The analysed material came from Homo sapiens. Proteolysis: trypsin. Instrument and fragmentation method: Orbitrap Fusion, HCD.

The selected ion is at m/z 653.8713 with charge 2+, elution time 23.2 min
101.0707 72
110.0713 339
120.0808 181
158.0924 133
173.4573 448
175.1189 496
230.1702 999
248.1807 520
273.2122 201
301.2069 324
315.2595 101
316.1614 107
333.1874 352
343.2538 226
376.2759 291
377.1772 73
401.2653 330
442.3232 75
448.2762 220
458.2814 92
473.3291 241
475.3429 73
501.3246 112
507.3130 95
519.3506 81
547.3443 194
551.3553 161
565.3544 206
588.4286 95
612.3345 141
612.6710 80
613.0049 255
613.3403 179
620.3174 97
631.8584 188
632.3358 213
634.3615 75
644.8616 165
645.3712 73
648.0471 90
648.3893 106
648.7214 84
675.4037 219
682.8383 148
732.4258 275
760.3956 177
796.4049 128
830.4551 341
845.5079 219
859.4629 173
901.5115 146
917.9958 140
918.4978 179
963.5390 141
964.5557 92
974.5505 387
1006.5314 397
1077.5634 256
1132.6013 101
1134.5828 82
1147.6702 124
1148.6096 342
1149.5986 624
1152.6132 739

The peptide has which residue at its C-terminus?
Arginine (R).

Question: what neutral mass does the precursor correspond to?
The calculation (m/z − 1.00728) × 2 returns 1305.728 Da.

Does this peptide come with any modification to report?
Yes, the peptide has a TMT 6/10/11-plex tag on the N-terminus.

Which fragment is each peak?
175.12: y1
333.19: y3
632.34: y6
760.40: y7
859.46: y8
1006.53: y9
301.21: b1
448.28: b2
547.34: b3
675.40: b4
732.43: b5
845.51: b6
974.55: b7
158.09: y1-NH3
316.16: y3-NH3
273.21: a1
519.35: a3
644.86: precursor-H2O++
101.07: imm(Q)
120.08: imm(F)
230.17: cleaved tag

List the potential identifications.
#1 [TMT6plex]-AFVQGLETGR, confident